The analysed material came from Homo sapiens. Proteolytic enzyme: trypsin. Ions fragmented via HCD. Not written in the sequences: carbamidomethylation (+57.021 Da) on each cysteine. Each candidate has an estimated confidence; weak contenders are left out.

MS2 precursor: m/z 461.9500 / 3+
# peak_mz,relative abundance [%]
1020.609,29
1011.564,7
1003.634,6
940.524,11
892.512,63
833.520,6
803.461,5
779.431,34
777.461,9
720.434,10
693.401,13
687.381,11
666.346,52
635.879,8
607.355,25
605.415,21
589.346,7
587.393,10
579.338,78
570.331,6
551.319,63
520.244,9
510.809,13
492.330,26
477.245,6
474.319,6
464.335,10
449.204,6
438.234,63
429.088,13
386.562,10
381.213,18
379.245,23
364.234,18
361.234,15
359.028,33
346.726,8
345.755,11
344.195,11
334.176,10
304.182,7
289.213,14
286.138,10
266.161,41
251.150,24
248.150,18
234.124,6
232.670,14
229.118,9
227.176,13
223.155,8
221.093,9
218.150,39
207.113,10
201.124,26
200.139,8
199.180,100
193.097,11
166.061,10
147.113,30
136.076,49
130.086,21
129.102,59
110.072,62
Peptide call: LIHKIIDLGYAK, 85%; alternatively IIHKIIDLGYAK, 15%
Mods: none; Elemental formula: C66H110N16O16; Precursor error: -0.3 ppm; Share of listed intensity explained: 79%; Cleavages seen: 11 of 11
Labelled peaks (first sequence):
110.072  imm(H)
129.102  y_1-H2O
130.086  y_1-NH3
136.076  imm(Y)
147.113  y_1
193.097  internal GY-CO
199.180  a_2
200.139  y_2-H2O
201.124  y_2-NH3
218.150  y_2
221.093  internal GY
223.155  internal IH-CO
227.176  b_2
229.118  internal ID
251.150  internal IH
266.161  internal HK
286.138  internal DLG
334.176  internal LGY
364.234  b_3
379.245  internal IHK
381.213  y_3
386.562  y_10^3+
438.234  y_4
449.204  internal DLGY
464.335  a_4
474.319  b_4-H2O
492.330  b_4
510.809  y_9^2+
551.319  y_5
570.331  y_10-H2O^2+
579.338  y_10^2+
605.415  b_5
635.879  y_11^2+
666.346  y_6
779.431  y_7
833.520  b_7
892.512  y_8
1003.634  b_9
1020.609  y_9